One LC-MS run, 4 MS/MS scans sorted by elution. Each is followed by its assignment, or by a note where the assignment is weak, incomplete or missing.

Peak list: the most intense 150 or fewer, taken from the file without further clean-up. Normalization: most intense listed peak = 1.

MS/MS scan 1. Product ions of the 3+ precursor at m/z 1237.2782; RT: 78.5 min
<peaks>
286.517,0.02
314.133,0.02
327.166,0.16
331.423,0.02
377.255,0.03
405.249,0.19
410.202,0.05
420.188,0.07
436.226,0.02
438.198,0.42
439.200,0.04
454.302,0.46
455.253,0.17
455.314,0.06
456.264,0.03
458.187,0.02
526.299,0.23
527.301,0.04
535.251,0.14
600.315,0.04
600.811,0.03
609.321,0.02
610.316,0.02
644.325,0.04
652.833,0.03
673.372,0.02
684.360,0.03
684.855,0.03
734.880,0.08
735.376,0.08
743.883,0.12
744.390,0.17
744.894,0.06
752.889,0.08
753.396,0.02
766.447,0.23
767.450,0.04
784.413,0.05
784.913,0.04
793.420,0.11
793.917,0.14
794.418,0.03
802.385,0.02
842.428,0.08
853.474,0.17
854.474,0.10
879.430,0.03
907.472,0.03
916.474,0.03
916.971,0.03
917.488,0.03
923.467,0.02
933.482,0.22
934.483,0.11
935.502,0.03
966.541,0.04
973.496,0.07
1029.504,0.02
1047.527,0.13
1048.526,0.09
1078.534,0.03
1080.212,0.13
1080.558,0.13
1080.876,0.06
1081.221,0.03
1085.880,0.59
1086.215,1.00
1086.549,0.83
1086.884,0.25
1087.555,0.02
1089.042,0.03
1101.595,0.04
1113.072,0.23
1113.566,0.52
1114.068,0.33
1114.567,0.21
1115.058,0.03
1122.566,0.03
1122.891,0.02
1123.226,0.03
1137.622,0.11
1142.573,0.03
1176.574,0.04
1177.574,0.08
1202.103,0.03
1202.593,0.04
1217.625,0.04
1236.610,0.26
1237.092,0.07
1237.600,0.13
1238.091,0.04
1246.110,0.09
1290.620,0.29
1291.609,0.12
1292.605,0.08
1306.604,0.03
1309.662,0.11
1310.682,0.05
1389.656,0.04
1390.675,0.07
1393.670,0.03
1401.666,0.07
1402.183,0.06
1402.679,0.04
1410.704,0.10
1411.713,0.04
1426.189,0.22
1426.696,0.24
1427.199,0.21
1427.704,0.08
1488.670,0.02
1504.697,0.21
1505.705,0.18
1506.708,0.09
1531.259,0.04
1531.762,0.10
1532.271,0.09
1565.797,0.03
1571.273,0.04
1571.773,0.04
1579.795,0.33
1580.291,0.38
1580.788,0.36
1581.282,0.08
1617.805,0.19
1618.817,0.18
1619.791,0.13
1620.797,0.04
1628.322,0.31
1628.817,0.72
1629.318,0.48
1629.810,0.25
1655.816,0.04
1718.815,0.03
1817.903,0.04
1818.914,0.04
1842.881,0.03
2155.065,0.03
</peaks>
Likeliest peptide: QPTQPPPLPAAEAEKPESSVSSATGDGNLSPSQPPLK
Chance of being right: 0.90
Elemental formula: C160H257N43O58
Cleavages seen: 15 of 36
Organism: Homo sapiens
Residues the ladder does not order: Q1-T3, P7-L8, P9-K15, E17-V20, S21-A23, G25-D26, G27-N28, P31-Q33, P34-K37
Fragment matches:
- internal PES, 314.13
- b3, 327.17
- internal PPPL, 405.25
- internal PSQP, 410.20
- b4-17, 438.20
- b4-17 M+1, 439.20
- y4, 454.30
- b5-17, 535.25
- y7, 766.45
- y7 M+1, 767.45
- b8-17, 842.43
- y8, 853.47
- y8 M+1, 854.47
- y9, 966.54
- y21^2+, 1029.50
- y11, 1137.62
- b27-18^2+, 1306.60
- y13, 1309.66
- y14-17, 1393.67
- y14, 1410.70
- y14 M+1, 1411.71
- y29^2+, 1426.19
- y29^2+ M+1, 1426.70
- y29^2+ M+2, 1427.20
- y29^2+ M+3, 1427.70
- y31^2+, 1531.26
- y31^2+ M+1, 1531.76
- y31^2+ M+2, 1532.27
- y32-17^2+, 1571.27
- y32-17^2+ M+1, 1571.77
- y32^2+, 1579.80
- y32^2+ M+1, 1580.29
- y32^2+ M+2, 1580.79
- y32^2+ M+3, 1581.28
- b33-18^2+, 1619.79
- y33^2+, 1628.32
- y33^2+ M+1, 1628.82
- y33^2+ M+2, 1629.32
- y33^2+ M+3, 1629.81
- y17, 1655.82
- y22, 2155.07

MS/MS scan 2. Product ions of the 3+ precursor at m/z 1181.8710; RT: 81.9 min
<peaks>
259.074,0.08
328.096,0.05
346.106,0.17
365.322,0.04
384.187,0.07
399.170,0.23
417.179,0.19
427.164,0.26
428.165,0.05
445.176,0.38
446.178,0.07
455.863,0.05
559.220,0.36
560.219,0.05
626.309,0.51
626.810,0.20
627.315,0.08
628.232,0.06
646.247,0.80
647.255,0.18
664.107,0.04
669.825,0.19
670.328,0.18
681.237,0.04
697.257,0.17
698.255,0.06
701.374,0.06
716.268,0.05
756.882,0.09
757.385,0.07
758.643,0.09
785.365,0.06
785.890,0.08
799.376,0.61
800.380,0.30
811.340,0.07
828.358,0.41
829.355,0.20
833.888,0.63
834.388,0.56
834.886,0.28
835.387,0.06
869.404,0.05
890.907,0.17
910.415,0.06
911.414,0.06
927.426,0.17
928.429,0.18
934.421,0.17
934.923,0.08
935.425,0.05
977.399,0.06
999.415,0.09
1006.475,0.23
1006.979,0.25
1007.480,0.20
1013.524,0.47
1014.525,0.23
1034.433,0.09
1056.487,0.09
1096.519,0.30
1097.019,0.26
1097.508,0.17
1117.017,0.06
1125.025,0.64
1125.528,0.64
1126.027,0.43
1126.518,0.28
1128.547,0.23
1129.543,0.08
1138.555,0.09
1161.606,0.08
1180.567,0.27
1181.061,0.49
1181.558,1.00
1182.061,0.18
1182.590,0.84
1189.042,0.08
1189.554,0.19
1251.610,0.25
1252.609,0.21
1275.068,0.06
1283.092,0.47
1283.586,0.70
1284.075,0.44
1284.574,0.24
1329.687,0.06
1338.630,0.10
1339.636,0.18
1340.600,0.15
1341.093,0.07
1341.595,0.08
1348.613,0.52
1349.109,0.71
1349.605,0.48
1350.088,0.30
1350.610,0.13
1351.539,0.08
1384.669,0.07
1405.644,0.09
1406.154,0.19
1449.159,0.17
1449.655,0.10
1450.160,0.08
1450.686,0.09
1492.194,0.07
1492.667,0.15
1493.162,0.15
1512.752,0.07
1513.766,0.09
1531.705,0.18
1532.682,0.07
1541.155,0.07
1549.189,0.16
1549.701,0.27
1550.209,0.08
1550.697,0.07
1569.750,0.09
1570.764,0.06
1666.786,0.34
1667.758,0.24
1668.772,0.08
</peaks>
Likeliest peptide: QMSVNSSIMGMQGPNLSNPC(cam)ASPQVQPMHSEAK isolated at M+1
Chance of being right: 0.80
Runners-up: Q(deam)MSVNSSIMGMQGPNLSNPC(cam)ASPQVQPMHSEAK, probability 0.05
Organism: Homo sapiens
Fragment matches (first sequence):
- internal ASPQ, 384.19
- y11^2+, 626.31
- y11^2+ M+1, 626.81
- y11^2+ M+2, 627.32
- y12^2+, 669.83
- y12^2+ M+1, 670.33
- y14^2+, 785.37
- y7, 799.38
- y7 M+1, 800.38
- y15^2+, 833.89
- y15^2+ M+1, 834.39
- y15^2+ M+2, 834.89
- y15^2+ M+3, 835.39
- y16^2+, 890.91
- y8-17, 910.42
- y8-17 M+1, 911.41
- y8, 927.43
- y8 M+1, 928.43
- y17^2+, 934.42
- y17^2+ M+1, 934.92
- y17^2+ M+2, 935.43
- y20^2+, 1096.52
- y20^2+ M+1, 1097.02
- y21^2+, 1125.03
- y21^2+ M+1, 1125.53
- y21^2+ M+2, 1126.03
- y22^2+, 1189.04
- y11, 1251.61
- y11 M+1, 1252.61
- y24^2+, 1283.09
- y24^2+ M+1, 1283.59
- y12, 1338.63
- y12 M+1, 1339.64
- y25^2+, 1348.61
- y25^2+ M+1, 1349.11
- y25^2+ M+2, 1349.61
- y28^2+, 1492.19
- y29^2+, 1549.19
- y29^2+ M+1, 1549.70
- y29^2+ M+2, 1550.21
- y15, 1666.79

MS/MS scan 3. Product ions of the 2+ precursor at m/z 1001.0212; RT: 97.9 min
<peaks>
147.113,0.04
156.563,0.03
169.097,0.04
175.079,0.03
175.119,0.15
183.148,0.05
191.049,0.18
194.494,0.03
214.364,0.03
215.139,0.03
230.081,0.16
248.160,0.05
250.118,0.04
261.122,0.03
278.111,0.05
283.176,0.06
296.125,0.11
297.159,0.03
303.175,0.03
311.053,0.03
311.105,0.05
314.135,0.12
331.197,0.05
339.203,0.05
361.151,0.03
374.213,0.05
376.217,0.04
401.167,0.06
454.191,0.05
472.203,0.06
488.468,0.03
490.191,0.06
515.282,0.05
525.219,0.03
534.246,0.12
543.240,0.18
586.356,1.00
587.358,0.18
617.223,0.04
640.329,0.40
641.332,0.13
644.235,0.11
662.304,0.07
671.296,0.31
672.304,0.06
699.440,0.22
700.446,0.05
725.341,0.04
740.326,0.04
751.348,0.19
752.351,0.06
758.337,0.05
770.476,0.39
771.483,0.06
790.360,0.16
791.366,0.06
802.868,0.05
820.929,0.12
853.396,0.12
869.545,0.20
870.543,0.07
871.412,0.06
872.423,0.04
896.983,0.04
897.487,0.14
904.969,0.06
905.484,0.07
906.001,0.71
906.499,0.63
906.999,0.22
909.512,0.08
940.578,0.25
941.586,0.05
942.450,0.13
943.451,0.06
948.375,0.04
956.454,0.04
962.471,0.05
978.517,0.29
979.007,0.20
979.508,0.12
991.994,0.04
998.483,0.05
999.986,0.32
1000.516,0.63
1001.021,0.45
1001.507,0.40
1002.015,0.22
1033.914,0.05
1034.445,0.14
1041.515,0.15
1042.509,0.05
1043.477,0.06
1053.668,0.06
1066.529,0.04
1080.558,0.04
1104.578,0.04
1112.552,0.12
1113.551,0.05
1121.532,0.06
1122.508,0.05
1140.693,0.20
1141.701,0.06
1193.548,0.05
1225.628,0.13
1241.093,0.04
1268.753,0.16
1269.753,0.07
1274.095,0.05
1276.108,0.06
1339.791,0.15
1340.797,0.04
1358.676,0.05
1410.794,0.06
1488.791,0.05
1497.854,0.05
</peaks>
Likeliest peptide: (carb)-M(ox)PSESAAQSLAVALPLQTK
Chance of being right: 0.99
Elemental formula: C85H145N23O30S
Cleavages seen: 14 of 18
Organism: Homo sapiens
Residues the ladder does not order: P2-E4, S5-A6, P15-L16
Fragment matches:
- y1, 147.11
- b1, 191.05
- y2, 248.16
- internal PSE-18, 296.13
- internal PSE, 314.14
- internal PLQ, 339.20
- y3, 376.22
- internal PSES, 401.17
- internal PSESA, 472.20
- internal PSESAA, 543.24
- y5, 586.36
- y5 M+1, 587.36
- b6-18, 644.24
- y6, 699.44
- y6 M+1, 700.45
- y7, 770.48
- y7 M+1, 771.48
- y8, 869.55
- y8 M+1, 870.54
- y18-18^2+, 896.98
- y18-17^2+, 897.49
- y18^2+, 906.00
- y18^2+ M+1, 906.50
- y18^2+ M+2, 907.00
- y9, 940.58
- y9 M+1, 941.59
- b9, 948.38
- precursor^2+, 1001.02
- y10, 1053.67
- y11, 1140.69
- y11 M+1, 1141.70
- y12, 1268.75
- y12 M+1, 1269.75
- y13, 1339.79
- y13 M+1, 1340.80
- y15, 1497.85

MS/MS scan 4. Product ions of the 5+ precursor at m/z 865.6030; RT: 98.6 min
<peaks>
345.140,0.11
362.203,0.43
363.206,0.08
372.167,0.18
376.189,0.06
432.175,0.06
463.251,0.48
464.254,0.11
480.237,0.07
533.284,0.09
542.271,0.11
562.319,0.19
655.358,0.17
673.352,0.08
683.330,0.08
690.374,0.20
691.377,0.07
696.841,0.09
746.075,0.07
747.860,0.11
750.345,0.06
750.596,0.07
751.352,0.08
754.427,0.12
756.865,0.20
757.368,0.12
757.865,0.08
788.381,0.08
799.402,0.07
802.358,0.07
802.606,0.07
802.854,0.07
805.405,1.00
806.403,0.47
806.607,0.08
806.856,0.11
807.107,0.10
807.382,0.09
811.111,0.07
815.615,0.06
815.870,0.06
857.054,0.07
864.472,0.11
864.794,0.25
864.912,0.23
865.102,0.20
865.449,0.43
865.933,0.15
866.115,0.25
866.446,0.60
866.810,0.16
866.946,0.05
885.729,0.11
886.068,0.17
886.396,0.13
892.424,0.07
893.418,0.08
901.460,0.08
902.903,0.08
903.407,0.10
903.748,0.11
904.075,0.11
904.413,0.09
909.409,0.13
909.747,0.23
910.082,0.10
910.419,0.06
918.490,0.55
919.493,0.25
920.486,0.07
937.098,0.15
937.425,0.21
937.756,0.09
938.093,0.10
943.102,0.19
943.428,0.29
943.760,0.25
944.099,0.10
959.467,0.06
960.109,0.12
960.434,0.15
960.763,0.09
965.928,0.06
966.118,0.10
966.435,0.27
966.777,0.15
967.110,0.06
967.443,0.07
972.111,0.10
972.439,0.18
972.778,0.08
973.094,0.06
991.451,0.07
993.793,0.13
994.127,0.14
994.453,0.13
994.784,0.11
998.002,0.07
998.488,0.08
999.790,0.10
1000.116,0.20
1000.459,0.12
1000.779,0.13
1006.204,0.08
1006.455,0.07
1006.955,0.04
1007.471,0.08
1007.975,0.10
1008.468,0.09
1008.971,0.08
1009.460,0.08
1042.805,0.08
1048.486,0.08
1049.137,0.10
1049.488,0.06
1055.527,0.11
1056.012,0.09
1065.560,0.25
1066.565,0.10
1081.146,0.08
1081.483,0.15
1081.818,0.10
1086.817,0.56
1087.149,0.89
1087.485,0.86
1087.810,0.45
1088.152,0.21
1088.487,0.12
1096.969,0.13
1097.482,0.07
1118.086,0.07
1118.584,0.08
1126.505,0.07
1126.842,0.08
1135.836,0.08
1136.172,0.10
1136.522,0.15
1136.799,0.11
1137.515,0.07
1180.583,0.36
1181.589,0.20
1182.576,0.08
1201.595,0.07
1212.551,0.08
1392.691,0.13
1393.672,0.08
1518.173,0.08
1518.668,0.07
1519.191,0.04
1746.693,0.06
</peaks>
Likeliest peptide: SHFGLIVGDSQHSFPFSGDETNHASATSTQDFLDQVTSQK isolated at M+1
Chance of being right: 0.80
Runners-up: none of these, probability 0.20
Fragment matches:
- internal ETN, 345.14
- y3, 362.20
- y3 M+1, 363.21
- b3, 372.17
- internal DFL, 376.19
- internal STQD, 432.18
- y4, 463.25
- y4 M+1, 464.25
- y9^2+, 533.28
- b5, 542.27
- y5, 562.32
- b6, 655.36
- y6-17, 673.35
- b13^2+, 683.33
- y6, 690.37
- y6 M+1, 691.38
- y12-17^2+, 696.84
- b14-18^2+, 747.86
- b7, 754.43
- b14^2+, 756.87
- b14^2+ M+1, 757.37
- b14^2+ M+2, 757.87
- y7-17, 788.38
- y14^2+, 799.40
- y7, 805.41
- y7 M+1, 806.40
- b25^3+, 885.73
- b25^3+ M+1, 886.07
- b25^3+ M+2, 886.40
- y8-17, 901.46
- b26^3+, 909.41
- b26^3+ M+1, 909.75
- b26^3+ M+2, 910.08
- b26^3+ M+3, 910.42
- y8, 918.49
- y8 M+1, 919.49
- b27^3+, 943.10
- b27^3+ M+1, 943.43
- b27^3+ M+2, 943.76
- b27^3+ M+3, 944.10
- b28^3+, 972.11
- b28^3+ M+1, 972.44
- b28^3+ M+2, 972.78
- b30^3+, 1048.49
- y9, 1065.56
- y9 M+1, 1066.57
- b31^3+, 1086.82
- b31^3+ M+1, 1087.15
- b31^3+ M+2, 1087.49
- b31^3+ M+3, 1087.81
- b32^3+, 1135.84
- b32^3+ M+1, 1136.17
- y10, 1180.58
- y10 M+1, 1181.59

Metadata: The sample was sourced from Homo sapiens. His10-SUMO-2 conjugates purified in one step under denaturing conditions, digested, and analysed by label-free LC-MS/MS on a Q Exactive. Recorded for this sample: strain: U2OS; treatment: hydroxyurea; time: 2 h; extract: His10-SUMO-2 conjugate purification (denaturing). Proteolysis was carried out with trypsin. The experiment used HCD for fragmentation.